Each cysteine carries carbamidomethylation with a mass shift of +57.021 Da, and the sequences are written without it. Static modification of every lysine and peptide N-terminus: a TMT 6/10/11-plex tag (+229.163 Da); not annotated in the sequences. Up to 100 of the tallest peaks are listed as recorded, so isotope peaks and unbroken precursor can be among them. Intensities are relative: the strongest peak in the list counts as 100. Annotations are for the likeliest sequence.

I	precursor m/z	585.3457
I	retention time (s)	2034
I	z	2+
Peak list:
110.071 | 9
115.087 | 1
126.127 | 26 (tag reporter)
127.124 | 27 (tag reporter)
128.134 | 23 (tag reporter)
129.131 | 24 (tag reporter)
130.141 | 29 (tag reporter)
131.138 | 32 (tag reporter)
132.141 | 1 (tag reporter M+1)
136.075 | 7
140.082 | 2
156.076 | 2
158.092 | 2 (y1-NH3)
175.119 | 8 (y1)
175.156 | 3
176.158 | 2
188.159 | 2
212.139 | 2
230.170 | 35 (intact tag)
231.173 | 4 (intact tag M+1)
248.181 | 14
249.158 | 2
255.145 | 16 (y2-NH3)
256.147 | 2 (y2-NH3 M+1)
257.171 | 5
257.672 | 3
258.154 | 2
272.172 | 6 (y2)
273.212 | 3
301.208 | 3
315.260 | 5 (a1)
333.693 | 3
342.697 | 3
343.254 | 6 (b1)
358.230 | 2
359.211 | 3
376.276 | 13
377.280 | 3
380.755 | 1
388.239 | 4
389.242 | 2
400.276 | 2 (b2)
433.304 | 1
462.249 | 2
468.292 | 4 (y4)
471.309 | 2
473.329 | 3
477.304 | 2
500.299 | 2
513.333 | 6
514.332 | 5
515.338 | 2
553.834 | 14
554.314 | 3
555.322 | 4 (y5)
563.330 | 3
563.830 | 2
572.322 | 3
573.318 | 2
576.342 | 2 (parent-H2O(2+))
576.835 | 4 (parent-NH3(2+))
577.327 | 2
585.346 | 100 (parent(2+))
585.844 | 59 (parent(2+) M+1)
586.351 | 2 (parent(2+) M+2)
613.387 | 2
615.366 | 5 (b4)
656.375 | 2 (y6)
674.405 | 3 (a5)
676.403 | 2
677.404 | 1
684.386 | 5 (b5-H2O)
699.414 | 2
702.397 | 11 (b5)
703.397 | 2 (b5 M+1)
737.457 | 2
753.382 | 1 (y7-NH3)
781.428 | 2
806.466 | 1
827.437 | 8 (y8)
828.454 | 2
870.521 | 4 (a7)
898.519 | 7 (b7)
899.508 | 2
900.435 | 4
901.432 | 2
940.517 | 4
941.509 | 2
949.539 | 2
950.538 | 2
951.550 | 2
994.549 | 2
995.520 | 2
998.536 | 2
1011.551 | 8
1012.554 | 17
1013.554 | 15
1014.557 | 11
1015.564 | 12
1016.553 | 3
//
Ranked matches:
1) LGNTSPVPR [99%]
PTMs: only the fixed ones
Theoretical neutral mass: 1168.6767 Da
Mass error: +0.1 ppm
Share of listed intensity explained: 65%
Bond coverage: 7 of 8
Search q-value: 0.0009
Organism: Mus musculus
Measured neutral mass: 1168.677 Da
Stretches of unproven order: P6-V7

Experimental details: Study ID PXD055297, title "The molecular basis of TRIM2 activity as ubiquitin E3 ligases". Species listed for the study: Homo sapiens and Mus musculus. Sample conditions: method: TMT isobaric labelling, high pH reversed-phase fractionation, nanoLC-MS/MS DDA; fraction: fraction 11. The protease here was trypsin. Ion dissociation was performed by HCD.